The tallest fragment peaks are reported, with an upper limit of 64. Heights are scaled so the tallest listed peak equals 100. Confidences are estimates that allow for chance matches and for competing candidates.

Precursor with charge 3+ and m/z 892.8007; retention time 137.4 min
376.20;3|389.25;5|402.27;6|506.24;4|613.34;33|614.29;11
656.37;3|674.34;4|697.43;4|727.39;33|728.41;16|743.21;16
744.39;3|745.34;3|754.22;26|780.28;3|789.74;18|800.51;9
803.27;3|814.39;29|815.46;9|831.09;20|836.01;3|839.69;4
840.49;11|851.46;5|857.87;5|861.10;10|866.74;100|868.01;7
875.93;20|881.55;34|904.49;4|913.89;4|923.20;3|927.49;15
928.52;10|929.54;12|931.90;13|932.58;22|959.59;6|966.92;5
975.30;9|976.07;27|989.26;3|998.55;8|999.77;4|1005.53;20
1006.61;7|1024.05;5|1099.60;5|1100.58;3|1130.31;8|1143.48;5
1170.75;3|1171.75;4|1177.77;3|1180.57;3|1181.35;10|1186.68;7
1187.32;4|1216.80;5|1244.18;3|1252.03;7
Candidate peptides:
1) [+229.1629]-EFPAETTPYQIATALSNPQAAAR (0.99)
Bonds covered: 12 of 22; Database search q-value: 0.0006; Precursor neutral mass: 2675.380 Da
Peak assignments:
| m/z | ion |
|---|---|
| 613.34 | y6 |
| 727.39 | y7 +N |
| 814.39 | y8 +S |
| 927.49 | y9 +L |
| 998.55 | y10 +A |
| 1099.60 | y11 +T |
| 1170.75 | y12 +A |
| 506.24 | b2 +[+229.1629]-EF |
| 674.34 | b4 +PA |
| 904.49 | b6 +ET |
| 1005.53 | b7 +T |
| 754.22 | b11^2 |
| 789.74 | b12^2 +A |
| 875.93 | b14^2 +TA |
| 931.90 | b15^2 +L |
| 975.30 | b16^2 +S |
| 1180.57 | b20^2 |
| 656.37 | b4-H2O |
| 831.09 | b13-H2O^2 |
| 866.74 | b14-H2O^2 |
| 614.29 | y6 isotope |
| 728.41 | y7 isotope |
| 815.46 | y8 isotope |
| 928.52 | y9 isotope |
| 1006.61 | b7 isotope |
| 1100.58 | y11 isotope |

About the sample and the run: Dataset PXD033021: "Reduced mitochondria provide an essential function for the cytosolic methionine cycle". In terms of species, the sample is from Paratrimastix pyriformis. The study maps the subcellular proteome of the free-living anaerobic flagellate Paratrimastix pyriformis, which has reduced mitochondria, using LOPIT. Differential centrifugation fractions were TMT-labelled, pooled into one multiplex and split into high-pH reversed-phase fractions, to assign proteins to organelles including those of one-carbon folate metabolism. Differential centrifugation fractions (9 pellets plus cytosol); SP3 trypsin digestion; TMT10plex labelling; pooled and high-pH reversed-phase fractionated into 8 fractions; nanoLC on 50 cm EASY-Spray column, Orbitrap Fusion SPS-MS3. Proteins were subjected to digestion with trypsin. Recorded with CID fragmentation (instrument: Orbitrap Fusion). Fragment masses are of low resolution, good to about 0.5 m/z.